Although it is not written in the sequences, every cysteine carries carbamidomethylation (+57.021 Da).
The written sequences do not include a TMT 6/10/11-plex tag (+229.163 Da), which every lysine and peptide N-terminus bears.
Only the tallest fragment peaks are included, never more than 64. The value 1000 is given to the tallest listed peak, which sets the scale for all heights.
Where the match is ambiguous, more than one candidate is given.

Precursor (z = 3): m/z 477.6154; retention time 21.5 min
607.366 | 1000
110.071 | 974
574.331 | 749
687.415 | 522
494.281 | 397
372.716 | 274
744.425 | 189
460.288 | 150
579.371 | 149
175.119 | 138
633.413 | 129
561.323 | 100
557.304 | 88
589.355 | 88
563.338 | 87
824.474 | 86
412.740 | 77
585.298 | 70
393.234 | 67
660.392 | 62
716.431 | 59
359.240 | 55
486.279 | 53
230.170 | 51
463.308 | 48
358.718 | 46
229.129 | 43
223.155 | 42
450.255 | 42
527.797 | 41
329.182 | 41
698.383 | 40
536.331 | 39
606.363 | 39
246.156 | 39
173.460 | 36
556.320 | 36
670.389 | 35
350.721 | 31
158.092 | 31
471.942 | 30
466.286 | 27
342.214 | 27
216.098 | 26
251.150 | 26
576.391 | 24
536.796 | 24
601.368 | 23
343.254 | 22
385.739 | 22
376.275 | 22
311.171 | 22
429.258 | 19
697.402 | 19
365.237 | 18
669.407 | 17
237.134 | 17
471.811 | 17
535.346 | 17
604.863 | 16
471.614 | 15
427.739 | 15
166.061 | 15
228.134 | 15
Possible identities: {"YTLHINTLAR": "almost certain"}
Precursor mass error: -0.0 ppm
Explained intensity: 85%
Cleavages seen: 9 of 9
Source protein: Polyunsaturated fatty acid lipoxygenase ALOX15B (ALOX15B, O15296)
Taxon: Homo sapiens
Assigned peaks:
607.366 | 1000 (b3)
110.071 | 974 (imm. H)
574.331 | 749 (y5)
687.415 | 522 (y6)
494.281 | 397 (b2)
372.716 | 274 (b4^2)
744.425 | 189 (b4)
460.288 | 150 (y4)
579.371 | 149 (a3)
175.119 | 138 (y1)
633.413 | 129 (?)
561.323 | 100 (?)
557.304 | 88 (y5-NH3)
589.355 | 88 (b3-H2O)
563.338 | 87 (?)
824.474 | 86 (y7)
412.740 | 77 (y7^2)
585.298 | 70 (?)
393.234 | 67 (b1)
660.392 | 62 (?)
716.431 | 59 (a4)
359.240 | 55 (y3)
486.279 | 53 (b6^2)
230.170 | 51 (tag ion)
463.308 | 48 (?)
358.718 | 46 (?)
229.129 | 43 (y2-NH3)
223.155 | 42 (internal LH-CO)
450.255 | 42 (?)
527.797 | 41 (b7-H2O^2)
329.182 | 41 (internal INT)
698.383 | 40 (?)
536.331 | 39 (?)
606.363 | 39 (?)
246.156 | 39 (y2)
173.460 | 36 (?)
556.320 | 36 (y5-H2O)
670.389 | 35 (y6-NH3)
350.721 | 31 (?)
158.092 | 31 (y1-NH3)
471.942 | 30 (prec-NH3^3)
466.286 | 27 (a2)
342.214 | 27 (y3-NH3)
216.098 | 26 (internal NT)
251.150 | 26 (internal LH)
576.391 | 24 (?)
536.796 | 24 (?)
601.368 | 23 (?)
343.254 | 22 (?)
385.739 | 22 (?)
376.275 | 22 (?)
311.171 | 22 (internal INT-H2O)
429.258 | 19 (b5^2)
697.402 | 19 (?)
365.237 | 18 (a1)
669.407 | 17 (y6-H2O)
237.134 | 17 (?)
471.811 | 17 (?)
535.346 | 17 (?)
604.863 | 16 (?)
471.614 | 15 (prec-H2O^3)
427.739 | 15 (?)
166.061 | 15 (?)
228.134 | 15 (internal IN)

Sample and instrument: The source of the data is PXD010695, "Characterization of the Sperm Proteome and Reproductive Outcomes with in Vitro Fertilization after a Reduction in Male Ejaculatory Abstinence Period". Taxonomy: Homo sapiens. Digested with trypsin. Acquisition: HCD on Orbitrap Fusion.